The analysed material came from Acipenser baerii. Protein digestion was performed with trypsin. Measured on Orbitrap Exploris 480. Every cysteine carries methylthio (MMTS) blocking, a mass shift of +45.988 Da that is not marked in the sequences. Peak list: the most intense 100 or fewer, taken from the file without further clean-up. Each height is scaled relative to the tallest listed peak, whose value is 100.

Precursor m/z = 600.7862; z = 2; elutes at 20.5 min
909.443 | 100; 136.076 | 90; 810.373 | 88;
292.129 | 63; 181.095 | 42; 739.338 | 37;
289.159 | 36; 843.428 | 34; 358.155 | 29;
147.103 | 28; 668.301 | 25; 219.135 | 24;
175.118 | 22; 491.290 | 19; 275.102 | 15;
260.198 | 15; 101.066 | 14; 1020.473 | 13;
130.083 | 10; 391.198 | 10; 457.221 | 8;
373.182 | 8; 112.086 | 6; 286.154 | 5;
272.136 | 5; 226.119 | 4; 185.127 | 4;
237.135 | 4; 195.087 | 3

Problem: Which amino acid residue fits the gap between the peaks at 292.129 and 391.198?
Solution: With a residue mass of 99.068, valine (V) matches the gap of 99.069.

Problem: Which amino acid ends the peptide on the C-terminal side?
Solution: Arginine (R).

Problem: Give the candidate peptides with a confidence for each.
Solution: YQVAAYTDNR
Certainty: 99%

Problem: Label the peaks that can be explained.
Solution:
175.118 y1
289.159 y2
668.301 y5
739.338 y6
810.373 y7
909.443 y8
292.129 b2
391.198 b3
272.136 y2-NH3
1020.473 y9-NH3
275.102 b2-NH3
112.086 Imm-R-NH3
136.076 Imm-Y

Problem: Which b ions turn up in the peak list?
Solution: b2 and b3.

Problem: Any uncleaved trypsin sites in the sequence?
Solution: None present.

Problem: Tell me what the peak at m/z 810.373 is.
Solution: It is y7 at m/z 810.373: the last 7 residues (AAYTDNR), charge 1+.

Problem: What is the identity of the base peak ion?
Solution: m/z 909.443 represents y8, namely the last 8 residues (VAAYTDNR), charge 1+.